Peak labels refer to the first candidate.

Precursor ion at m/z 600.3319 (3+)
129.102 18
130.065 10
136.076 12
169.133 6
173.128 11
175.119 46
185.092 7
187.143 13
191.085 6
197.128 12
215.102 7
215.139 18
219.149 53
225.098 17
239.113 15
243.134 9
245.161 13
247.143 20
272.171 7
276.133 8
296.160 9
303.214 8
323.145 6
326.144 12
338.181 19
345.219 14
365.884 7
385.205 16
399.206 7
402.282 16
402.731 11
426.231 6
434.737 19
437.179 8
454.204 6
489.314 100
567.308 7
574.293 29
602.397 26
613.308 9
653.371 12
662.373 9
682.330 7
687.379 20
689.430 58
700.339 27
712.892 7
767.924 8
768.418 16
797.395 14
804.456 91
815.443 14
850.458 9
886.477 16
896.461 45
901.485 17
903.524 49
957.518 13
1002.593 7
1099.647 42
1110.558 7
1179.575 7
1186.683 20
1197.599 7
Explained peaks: none made
Top hit: no peptide assigned

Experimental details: Proteolysis: trypsin. Acquired with HCD fragmentation.